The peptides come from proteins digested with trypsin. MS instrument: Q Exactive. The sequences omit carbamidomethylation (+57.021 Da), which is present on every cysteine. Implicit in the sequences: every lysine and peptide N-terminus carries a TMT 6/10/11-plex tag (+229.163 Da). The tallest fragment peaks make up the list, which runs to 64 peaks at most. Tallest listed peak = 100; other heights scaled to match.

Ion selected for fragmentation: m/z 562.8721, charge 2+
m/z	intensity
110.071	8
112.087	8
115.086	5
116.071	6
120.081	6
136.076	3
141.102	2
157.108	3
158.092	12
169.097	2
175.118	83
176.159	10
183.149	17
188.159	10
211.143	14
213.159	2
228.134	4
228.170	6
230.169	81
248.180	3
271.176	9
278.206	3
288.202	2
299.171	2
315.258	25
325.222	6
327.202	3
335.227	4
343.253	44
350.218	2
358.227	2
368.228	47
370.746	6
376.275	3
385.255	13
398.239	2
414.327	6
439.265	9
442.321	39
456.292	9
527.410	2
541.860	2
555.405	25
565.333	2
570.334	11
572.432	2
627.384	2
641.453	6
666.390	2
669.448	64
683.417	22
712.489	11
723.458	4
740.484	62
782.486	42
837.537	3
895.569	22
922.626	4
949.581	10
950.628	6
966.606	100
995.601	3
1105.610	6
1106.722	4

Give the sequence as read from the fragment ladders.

The precursor sits at m/z 562.8721 with charge 2+, so the neutral mass is 1123.730 Da.

With water plus a proton (19.018) as the starting point, the y ladder from the C-terminus reads:
y1 175.118: +156.100 = R
y2 288.202: +113.084 = L/I
y3 385.255: +97.053 = P
y4 456.292: +71.037 = A
y5 570.334: +114.042 = N
y6 683.417: +113.083 = L/I
y7 782.486: +99.069 = V
The whole peptide (MH+) lies 342.25 above the last y ion, matching L/I with the terminal +229.16

b-ion ladder, read starting at the N-terminus, from a single proton (1.007):
b1 343.253: +342.246 = L/I with the terminal +229.16
b2 442.321: +99.068 = V
b3 555.405: +113.084 = L/I
b4 669.448: +114.043 = N
b5 740.484: +71.036 = A
b6 837.537: +97.053 = P
b7 950.628: +113.091 = L/I
MH+ minus water minus the last b ion: 156.10 = R

Calculated mass 1123.728 Da; matched peptide LVLNAPLR. These steps cannot tell L from I.

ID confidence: confident, 99%
Fragment ions: Imm-R-NH3 112.087, int AP-CO 141.102, y1-H2O 157.108, y1-NH3 158.092, int AP 169.097, y1 175.118, int PL-CO 183.149, int PL 211.143, int VL 213.159, int LN 228.134, cleaved tag 230.169, y2-NH3 271.176, y2 288.202, int LNA 299.171, a1 315.258, int VLN 327.202, b1 343.253, y3-NH3 368.228, y3 385.255, int VLNA 398.239, a2 414.327, y4-NH3 439.265, b2 442.321, y4 456.292, a3 527.410, b3 555.405, y5 570.334, a4 641.453, y6-NH3 666.390, b4 669.448, y6 683.417, a5 712.489, b5-NH3 723.458, b5 740.484, y7 782.486, b6 837.537, a7 922.626, b7 950.628